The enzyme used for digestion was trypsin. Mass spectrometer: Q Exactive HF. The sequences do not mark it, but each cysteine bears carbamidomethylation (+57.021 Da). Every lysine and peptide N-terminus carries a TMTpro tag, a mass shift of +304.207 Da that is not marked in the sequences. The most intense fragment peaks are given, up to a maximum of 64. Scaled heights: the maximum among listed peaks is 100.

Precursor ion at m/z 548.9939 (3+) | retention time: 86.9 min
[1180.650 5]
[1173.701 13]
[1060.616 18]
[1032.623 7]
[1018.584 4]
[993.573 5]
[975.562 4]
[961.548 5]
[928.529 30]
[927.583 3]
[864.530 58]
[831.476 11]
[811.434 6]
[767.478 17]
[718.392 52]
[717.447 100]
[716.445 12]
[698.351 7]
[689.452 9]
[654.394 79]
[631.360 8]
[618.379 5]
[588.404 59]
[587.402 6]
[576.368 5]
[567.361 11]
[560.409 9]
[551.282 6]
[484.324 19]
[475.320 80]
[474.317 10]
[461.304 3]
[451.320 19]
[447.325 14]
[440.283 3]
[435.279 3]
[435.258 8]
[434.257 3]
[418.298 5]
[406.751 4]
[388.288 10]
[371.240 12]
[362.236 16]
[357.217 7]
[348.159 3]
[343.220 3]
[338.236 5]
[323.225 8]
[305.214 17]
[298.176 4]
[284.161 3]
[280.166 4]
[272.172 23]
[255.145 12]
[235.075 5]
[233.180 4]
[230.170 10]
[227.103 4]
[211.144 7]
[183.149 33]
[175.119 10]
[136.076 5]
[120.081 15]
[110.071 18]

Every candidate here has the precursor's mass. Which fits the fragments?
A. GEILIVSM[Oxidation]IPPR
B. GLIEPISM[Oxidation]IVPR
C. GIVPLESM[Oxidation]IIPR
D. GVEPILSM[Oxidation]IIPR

Answer: B, GLIEPISM[Oxidation]IVPR. The b and y ion matches total 5 for A, 13 for B, 4 for C and 4 for D.

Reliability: 0.99
Peaks accounted for: 175.119: y1, 272.172: y2, 371.240: y3, 484.324: y4, 631.360: y5, 718.392: y6, 831.476: y7, 928.529: y8, 362.236: b1, 475.320: b2, 588.404: b3, 717.447: b4, 927.583: b6, 255.145: y2-NH3, 567.361: y5-CH4SO, 654.394: y6-CH4SO, 767.478: y7-CH4SO, 864.530: y8-CH4SO, 993.573: y9-CH4SO, 447.325: a2, 560.409: a3, 689.452: a4, 183.149: int. PI-CO, 211.144: int. PI, 227.103: int. EP, 235.075: int. SM[Oxidation], 280.166: int. PIS-H2O, 298.176: int. PIS, 348.159: int. ISM[Oxidation], 305.214: tag ion